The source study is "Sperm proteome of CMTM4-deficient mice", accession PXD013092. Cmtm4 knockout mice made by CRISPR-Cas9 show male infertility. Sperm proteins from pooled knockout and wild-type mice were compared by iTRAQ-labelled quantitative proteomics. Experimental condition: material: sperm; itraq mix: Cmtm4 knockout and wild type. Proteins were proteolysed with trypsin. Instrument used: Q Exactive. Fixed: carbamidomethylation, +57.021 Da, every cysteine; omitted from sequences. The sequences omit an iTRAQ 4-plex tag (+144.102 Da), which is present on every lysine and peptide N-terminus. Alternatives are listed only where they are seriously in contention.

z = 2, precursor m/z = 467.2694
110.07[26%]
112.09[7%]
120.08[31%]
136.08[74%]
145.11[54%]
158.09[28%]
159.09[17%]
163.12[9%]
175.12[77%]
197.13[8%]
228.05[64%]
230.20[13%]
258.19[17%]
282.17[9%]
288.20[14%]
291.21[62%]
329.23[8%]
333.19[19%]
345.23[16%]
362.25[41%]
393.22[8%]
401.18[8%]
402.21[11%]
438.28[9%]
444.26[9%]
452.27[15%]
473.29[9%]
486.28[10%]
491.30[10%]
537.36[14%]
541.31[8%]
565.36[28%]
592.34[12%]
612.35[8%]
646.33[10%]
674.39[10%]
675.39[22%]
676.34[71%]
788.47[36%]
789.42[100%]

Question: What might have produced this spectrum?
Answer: IAMEGLR
Match confidence: near certain

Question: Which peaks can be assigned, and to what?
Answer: 175.12 y1; 676.34 y6; 145.11 tag ion; 158.09 y1-NH3; 258.19 b1; 345.23 y3; 288.20 y2; 230.20 a1; 646.33 b5; 329.23 b2; 112.09 immonium R-NH3

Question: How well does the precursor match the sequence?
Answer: m/z (calc) = 467.2690; error = +0.8 ppm.

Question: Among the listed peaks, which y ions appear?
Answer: y1, y2, y3 and y6.

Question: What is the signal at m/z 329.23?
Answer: m/z 329.23: b2, the first 2 residues (IA), charge 1+.